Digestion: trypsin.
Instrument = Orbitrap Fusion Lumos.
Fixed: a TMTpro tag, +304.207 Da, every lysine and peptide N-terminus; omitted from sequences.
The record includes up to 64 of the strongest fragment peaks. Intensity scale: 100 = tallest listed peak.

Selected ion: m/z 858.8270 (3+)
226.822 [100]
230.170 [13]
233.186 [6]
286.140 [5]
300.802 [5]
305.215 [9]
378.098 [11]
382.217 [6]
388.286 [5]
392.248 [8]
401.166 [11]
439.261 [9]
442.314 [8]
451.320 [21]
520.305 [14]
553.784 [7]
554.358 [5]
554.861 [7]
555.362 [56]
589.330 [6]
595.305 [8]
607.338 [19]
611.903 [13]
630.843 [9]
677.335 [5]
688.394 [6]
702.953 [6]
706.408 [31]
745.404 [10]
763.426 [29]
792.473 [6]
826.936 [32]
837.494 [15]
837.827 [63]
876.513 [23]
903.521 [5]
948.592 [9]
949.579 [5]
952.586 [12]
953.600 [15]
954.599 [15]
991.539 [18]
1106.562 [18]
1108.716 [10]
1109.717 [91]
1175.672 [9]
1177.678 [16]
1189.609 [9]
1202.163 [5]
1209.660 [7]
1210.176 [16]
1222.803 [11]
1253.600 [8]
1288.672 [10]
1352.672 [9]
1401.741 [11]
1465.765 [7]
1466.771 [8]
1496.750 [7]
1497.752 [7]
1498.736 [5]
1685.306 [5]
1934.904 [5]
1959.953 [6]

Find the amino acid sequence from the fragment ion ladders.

Precursor neutral mass is 2573.459 Da (m/z 858.8270, charge state 3+).

The y ladder begins at 19.018 (water plus a proton) and is read from the C-terminus:
y1 451.320: +432.302 = K(+304.21)
y(n) 1109.717: +658.397 = a gap, not read here
y(n) 1222.803: +113.086 = L/I
Going from the last y ion to the whole peptide (MH+): 1351.66 = a gap, not read here

Series: b; read from: N-terminus; start: a proton (1.007):
b1 392.248: +391.241 = S with the terminal +304.21
b(n) 520.305: +128.057 = a gap, perhaps Q, or A + G
b(n) 607.338: +87.033 = S
b(n) 706.408: +99.070 = V
b(n) 763.426: +57.018 = G
b(n) 876.513: +113.087 = L/I
b(n) 991.539: +115.026 = D
b(n) 1106.562: +115.023 = D
b(n) 1253.600: +147.038 = M(+15.99)
b(n) 1352.672: +99.072 = V
b(n) 1465.765: +113.093 = L/I

What the steps support is S[128.057 Da]SVGLDDM[+15.9949]VL[658.397 Da]K; they leave the rest open. Leu and Ile weigh the same, so both are written L.

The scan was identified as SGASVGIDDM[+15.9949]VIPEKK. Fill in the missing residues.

GA accounts for the 128.057 gap (calc. 128.059).
PEK[+304.2071] accounts for the 658.397 gap (calc. 658.397).
Total: 2573.456 Da calculated, 2573.459 Da from the precursor.

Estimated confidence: 0.99
What each peak is:
| m/z | ion |
|---|---|
| 286.140 | internal-GID |
| 305.215 | cleaved tag |
| 378.098 | internal-DDM[+15.9949] |
| 392.248 | b1 |
| 401.166 | internal-GIDD |
| 442.314 | y2(2+) |
| 451.320 | y1 |
| 520.305 | b3 |
| 555.362 | y4(2+) |
| 589.330 | b4-18 |
| 607.338 | b4 |
| 611.903 | y5(2+) |
| 688.394 | b5-18 |
| 706.408 | b5 |
| 763.426 | b6 |
| 792.473 | y8(2+) |
| 837.494 | parent-64(3+) |
| 876.513 | b7 |
| 991.539 | b8 |
| 1106.562 | b9 |
| 1109.717 | y4 |
| 1189.609 | b10-64 |
| 1222.803 | y5 |
| 1253.600 | b10 |
| 1288.672 | b11-64 |
| 1352.672 | b11 |
| 1465.765 | b12 |
| 1466.771 | b12+i |